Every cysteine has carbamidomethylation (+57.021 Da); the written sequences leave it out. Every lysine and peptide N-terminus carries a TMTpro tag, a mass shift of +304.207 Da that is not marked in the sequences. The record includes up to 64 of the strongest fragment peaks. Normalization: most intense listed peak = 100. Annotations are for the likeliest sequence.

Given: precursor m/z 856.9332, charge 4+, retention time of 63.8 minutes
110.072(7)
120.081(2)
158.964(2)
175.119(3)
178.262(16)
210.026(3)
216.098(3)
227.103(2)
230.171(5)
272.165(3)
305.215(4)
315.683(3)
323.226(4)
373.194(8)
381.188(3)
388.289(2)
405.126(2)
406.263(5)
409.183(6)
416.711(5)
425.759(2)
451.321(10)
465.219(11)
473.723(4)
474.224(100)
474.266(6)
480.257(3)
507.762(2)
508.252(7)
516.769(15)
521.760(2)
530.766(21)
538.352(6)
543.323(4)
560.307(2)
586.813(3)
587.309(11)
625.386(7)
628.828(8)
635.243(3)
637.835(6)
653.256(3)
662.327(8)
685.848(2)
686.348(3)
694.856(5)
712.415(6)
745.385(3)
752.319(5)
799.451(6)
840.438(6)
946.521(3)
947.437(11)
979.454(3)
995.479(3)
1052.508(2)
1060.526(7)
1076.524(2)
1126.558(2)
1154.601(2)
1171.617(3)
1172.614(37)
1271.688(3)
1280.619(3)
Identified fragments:
110.072  imm H
120.081  imm F
216.098  int(TN)
227.103  int(PE)
272.165  b2^2
305.215  intact tag
315.683  b3^2
373.194  b4^2
405.126  int(SDSD)
406.263  b1
409.183  int(PSSH)
416.711  b5^2
451.321  y1
465.219  b6-H2O^2
474.224  b6^2
508.252  int(PSSHV)
521.760  b7-H2O^2
530.766  b7^2
538.352  y2
543.323  b2
586.813  y8^2
587.309  b8^2
625.386  y3
628.828  b9-H2O^2
637.835  b9^2
685.848  b10-H2O^2
686.348  b10-H2O^2 13C
694.856  b10^2
712.415  y4
745.385  b4
799.451  y5
840.438  y13^2
946.521  y6
947.437  b6
1060.526  b7
1126.558  y18^2
1154.601  y8-H2O
1172.614  y8
1271.688  y9
Proposed peptide: THSDSDILTNIEDPSSHVPEFSSSSK, 99%
Modified residues: only the fixed ones | Chemical formula: C134[13C]14H232N34[15N]4O54 | Explained intensity: 76% | Backbone bonds with an ion: 19 of 25 | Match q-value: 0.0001 | Stretches of unproven order: I11-D13, P14-H17, P19-E20

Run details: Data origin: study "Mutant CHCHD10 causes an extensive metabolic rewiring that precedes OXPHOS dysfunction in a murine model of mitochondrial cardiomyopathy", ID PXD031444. The analysed material came from Mus musculus. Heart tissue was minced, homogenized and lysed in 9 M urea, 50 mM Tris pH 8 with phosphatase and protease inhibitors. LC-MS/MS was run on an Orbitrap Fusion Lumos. Sample details: material: heart. The protease here was trypsin. The peptide ions were fragmented by HCD; the mass spectrometer was Orbitrap Fusion Lumos.